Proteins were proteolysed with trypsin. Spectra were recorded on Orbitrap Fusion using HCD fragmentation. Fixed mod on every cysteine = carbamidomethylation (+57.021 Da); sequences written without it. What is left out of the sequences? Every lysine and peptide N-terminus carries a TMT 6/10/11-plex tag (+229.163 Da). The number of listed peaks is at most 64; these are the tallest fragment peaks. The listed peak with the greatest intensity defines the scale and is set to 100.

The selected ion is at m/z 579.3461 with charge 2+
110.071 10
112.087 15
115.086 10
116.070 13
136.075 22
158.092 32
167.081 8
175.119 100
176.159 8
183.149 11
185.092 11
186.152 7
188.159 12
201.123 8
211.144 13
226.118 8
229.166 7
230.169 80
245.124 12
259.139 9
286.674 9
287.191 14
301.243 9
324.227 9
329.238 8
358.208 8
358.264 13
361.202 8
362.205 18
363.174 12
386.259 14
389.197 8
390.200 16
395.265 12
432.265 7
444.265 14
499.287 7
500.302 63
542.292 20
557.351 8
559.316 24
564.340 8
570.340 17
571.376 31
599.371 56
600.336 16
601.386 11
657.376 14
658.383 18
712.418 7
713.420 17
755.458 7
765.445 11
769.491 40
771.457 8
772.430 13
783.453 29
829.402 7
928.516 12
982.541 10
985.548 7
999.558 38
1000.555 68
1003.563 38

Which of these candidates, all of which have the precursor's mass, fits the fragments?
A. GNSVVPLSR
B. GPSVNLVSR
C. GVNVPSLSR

Option C. b and y ions matched: 3 for A, 3 for B and 9 for C.

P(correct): 99%
Fragment annotation: 175.119 [y1], 559.316 [y5], 658.383 [y6], 772.430 [y7], 287.191 [b1], 386.259 [b2], 500.302 [b3], 599.371 [b4], 783.453 [b6], 158.092 [y1-NH3], 245.124 [y2-NH3], 358.208 [y3-NH3], 542.292 [y5-NH3], 765.445 [b6-H2O], 358.264 [a2], 571.376 [a4], 755.458 [a6], 570.340 [prec-H2O^2+], 112.087 [imm(R-NH3)], 230.169 [intact tag]